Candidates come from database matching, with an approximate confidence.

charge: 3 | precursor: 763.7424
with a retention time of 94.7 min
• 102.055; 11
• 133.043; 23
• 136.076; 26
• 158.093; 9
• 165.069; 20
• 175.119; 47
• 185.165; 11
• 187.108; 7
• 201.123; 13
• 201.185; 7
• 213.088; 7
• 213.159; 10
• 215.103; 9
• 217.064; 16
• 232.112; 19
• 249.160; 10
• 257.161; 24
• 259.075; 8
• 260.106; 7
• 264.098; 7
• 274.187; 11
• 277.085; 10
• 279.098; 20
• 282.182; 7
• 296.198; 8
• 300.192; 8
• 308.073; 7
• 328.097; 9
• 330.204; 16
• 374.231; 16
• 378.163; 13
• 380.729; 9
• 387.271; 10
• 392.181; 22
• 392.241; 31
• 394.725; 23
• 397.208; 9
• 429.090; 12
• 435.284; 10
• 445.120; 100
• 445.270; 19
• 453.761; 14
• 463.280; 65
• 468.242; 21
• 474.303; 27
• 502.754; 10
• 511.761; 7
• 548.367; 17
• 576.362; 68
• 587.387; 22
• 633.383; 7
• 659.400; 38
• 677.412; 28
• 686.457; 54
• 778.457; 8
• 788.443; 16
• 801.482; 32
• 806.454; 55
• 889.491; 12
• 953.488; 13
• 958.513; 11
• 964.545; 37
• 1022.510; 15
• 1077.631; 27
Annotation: [(102.055, "immonium E"), (133.043, "immonium C(cam)"), (136.076, "immonium Y"), (158.093, "y1-NH3+"), (175.119, "y1+"), (185.165, "int. VL-CO"), (187.108, "int. DV-CO"), (201.123, "int. LS"), (213.159, "int. VL"), (215.103, "int. DV"), (232.112, "int. C(+57.02)V-CO"), (257.161, "y2-NH3+"), (259.075, "int. EM(+15.99)-H2O"), (260.106, "int. C(+57.02)V"), (274.187, "y2+"), (277.085, "int. EM(+15.99)"), (279.098, "int. YD"), (282.182, "int. VLS-H2O"), (300.192, "int. VLS"), (308.073, "int. M(+15.99)C(+57.02)"), (378.163, "int. YDV"), (387.271, "y3+"), (392.181, "int. LYD"), (392.241, "b1+"), (435.284, "a2+"), (445.270, "b2-H2O+"), (463.280, "b2+"), (474.303, "y4+"), (548.367, "a3+"), (576.362, "b3+"), (587.387, "y5+"), (659.400, "b4-H2O+"), (677.412, "b4+"), (686.457, "y6+"), (778.457, "a5+"), (788.443, "b5-H2O+"), (801.482, "y7+"), (806.454, "b5+"), (889.491, "b6-CH4SO+"), (953.488, "b6+"), (964.545, "y8+"), (1077.631, "y9+")]
Best match: (+304.21)-SALTEM(+15.99)C(+57.02)VLYDVLSIVR, probability 99%
PTMs: an iTRAQ 8-plex tag on the N-terminus, oxidation on M6 and carbamidomethylation on C7
Bond coverage: 15 of 16
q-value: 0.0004
Source protein: Mediator of RNA polymerase II transcription subunit 17 (Med17, D4ABU0)
Observed mass: 2288.205 Da

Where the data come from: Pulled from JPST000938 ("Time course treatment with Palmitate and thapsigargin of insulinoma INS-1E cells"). The specimen is from Rattus rattus. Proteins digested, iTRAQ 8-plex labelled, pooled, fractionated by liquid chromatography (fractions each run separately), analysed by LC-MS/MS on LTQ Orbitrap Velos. The sample: material: INS-1E insulinoma cells; strain: INS-1E. Protein digestion was performed with trypsin. Instrument: LTQ Orbitrap Velos, HCD.